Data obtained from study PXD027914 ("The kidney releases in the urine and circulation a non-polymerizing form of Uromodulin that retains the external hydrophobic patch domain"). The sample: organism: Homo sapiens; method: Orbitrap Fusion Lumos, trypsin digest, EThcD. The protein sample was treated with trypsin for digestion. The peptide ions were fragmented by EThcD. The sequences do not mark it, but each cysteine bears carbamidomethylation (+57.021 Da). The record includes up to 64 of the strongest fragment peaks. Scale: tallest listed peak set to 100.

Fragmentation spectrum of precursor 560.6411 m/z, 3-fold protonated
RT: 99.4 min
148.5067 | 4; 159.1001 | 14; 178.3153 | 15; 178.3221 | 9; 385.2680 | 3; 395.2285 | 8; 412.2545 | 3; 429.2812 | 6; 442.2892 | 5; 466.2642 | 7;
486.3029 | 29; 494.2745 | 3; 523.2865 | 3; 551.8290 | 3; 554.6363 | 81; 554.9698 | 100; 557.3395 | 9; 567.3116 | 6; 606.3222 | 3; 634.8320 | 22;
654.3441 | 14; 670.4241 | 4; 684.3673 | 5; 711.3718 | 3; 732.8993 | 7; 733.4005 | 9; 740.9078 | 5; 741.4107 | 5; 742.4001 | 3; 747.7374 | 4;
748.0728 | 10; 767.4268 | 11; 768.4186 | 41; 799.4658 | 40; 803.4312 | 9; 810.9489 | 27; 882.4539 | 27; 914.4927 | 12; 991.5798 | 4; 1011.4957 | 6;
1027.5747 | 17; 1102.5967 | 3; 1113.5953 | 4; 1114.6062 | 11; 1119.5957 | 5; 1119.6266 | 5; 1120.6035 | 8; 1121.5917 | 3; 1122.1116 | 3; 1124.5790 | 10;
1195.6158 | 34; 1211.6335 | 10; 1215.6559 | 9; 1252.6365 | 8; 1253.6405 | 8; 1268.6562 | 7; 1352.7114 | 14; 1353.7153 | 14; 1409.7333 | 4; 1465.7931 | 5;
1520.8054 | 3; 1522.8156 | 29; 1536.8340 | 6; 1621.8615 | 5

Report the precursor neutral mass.
1678.901 Da, found by subtracting 1.00728 from the m/z and multiplying the difference by 3.

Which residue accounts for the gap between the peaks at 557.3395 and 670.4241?
It works out to 113.0846, which fits leucine or isoleucine (L/I) (residue mass 113.0841).

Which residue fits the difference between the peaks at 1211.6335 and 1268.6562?
That is a gap of 57.0227, so it matches glycine (G) (residue mass 57.0215).

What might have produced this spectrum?
* QALVGALEDLSTHGIR (very strong, 99%)

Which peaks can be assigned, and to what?
y11 1211.6335 | y11^2+ 606.3222 | y12 1268.6562 | y12^2+ 634.8320 | y13^2+ 684.3673 | y14^2+ 740.9078 | y14^3+ 494.2745 | z1 159.1001 | z4 466.2642 | z5 567.3116 | z6 654.3441 | z7 767.4268 | z8 882.4539 | z9 1011.4957 | z10 1124.5790 | z11 1195.6158 | z12 1252.6365 | z14^2+ 732.8993 | z15^2+ 768.4186 | b4 412.2545 | c4 429.2812 | c5 486.3029 | c6 557.3395 | c7 670.4241 | c8 799.4658 | c9 914.4927 | c10 1027.5747 | c11 1114.6062 | c12 1215.6559 | c13 1352.7114 | c14 1409.7333 | c15 1522.8156 | z12+H 1253.6405 | z14+H 1465.7931 | z15+H 1536.8340 | b4-NH3 395.2285 | b6-NH3 523.2865 | c11-H 1113.5953 | parent-H2O^3+ 554.6363 | parent-NH3^3+ 554.9698 | z14^2+ 13C 733.4005 | y14^2+ 13C 741.4107 | c13 13C 1353.7153